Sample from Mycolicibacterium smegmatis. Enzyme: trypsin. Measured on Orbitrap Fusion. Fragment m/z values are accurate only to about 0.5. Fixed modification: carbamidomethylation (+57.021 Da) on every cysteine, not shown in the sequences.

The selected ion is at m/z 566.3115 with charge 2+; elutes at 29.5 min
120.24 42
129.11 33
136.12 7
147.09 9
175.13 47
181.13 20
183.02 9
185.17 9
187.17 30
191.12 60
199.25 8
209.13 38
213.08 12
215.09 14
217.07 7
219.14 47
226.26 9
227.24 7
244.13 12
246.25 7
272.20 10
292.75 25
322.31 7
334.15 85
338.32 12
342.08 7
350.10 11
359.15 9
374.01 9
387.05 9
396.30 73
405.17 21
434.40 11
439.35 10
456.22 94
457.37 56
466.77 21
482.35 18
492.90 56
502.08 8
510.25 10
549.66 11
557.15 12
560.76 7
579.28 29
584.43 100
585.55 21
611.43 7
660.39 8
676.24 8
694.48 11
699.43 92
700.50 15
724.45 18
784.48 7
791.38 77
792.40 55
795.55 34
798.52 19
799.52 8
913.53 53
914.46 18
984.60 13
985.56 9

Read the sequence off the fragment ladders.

With m/z 566.3115 and charge 2+, the precursor has a neutral mass of 1130.608 Da.

y ions: C-terminus first, starting mass water plus a proton (19.018):
y1 175.13: +156.11 = R
y2 246.25: +71.12 = A
y3 359.15: +112.90 = L/I
y4 456.22: +97.07 = P
y5 584.43: +128.21 = K/Q
y6 699.43: +115.00 = D
y7 798.52: +99.09 = V
y8 913.53: +115.01 = D
y9 984.60: +71.07 = A
Remaining mass between the last y ion and MH+: 147.02 = F

b fragments, read from the N-terminus, starting with one proton (1.007):
b2 219.14: +218.13 = a mass that would fit A + F, or A + M(+15.99), or M + S
b3 334.15: +115.01 = D
b ion 676.24: +342.09 = a mass that would fit R + W

The matching sequence is FADVDKPLAR, which has a calculated mass of 1130.608 Da. Telling L from I or K from Q takes more than these masses.

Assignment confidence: 99%
Peak labels: 175.13 = y1, 246.25 = y2, 359.15 = y3, 456.22 = y4, 584.43 = y5, 292.75 = y5^2+, 699.43 = y6, 798.52 = y7, 913.53 = y8, 984.60 = y9, 492.90 = y9^2+, 219.14 = b2, 334.15 = b3, 676.24 = b6, 439.35 = y4-NH3, 191.12 = a2, 405.17 = a4, 557.15 = parent-H2O^2+, 585.55 = y5 iso1, 700.50 = y6 iso1, 799.52 = y7 iso1, 914.46 = y8 iso1, 985.56 = y9 iso1